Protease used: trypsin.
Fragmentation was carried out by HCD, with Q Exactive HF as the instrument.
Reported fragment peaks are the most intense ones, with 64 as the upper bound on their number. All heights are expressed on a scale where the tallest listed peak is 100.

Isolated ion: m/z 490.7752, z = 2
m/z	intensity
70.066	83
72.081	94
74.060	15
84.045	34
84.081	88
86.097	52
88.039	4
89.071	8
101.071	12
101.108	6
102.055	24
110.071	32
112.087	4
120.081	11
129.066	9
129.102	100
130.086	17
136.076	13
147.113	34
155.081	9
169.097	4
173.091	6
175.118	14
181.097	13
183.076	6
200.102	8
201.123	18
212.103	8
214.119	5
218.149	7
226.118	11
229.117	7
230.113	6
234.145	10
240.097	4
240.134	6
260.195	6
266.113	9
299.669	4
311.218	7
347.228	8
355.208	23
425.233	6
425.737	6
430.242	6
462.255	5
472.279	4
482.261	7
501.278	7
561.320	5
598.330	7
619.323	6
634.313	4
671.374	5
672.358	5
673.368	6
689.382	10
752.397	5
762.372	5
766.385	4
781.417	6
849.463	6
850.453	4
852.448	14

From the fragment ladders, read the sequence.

The 2+ precursor ion, m/z 490.7752, has neutral mass 979.536 Da.

y fragments, read from the C-terminus, starting with one water and one proton (19.018):
y1 147.113: +128.095 = K
y2 234.145: +87.032 = S
y3 347.228: +113.083 = L/I
y4 462.255: +115.027 = D
y5 561.320: +99.065 = V
y6 689.382: +128.062 = Q
y7 852.448: +163.066 = Y
Last y ion to MH+: 128.10 = K

The matching peptide is KYQVDLSK; 979.534 Da is its calculated mass. The masses do not tell L from I, so that choice is not read from the ladders.

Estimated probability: 99%
Ions assigned:
72.081: immonium V
84.045: immonium Q-NH3
84.081: immonium K-NH3
86.097: immonium L/I
88.039: immonium D
101.071: immonium Q
101.108: a1
129.102: y1-H2O
130.086: y1-NH3
136.076: immonium Y
147.113: y1
234.145: y2
347.228: y3
462.255: y4
482.261: p-NH3(2+)
501.278: b4-H2O
561.320: y5
634.313: b5
671.374: y6-H2O
672.358: y6-NH3
689.382: y6
852.448: y7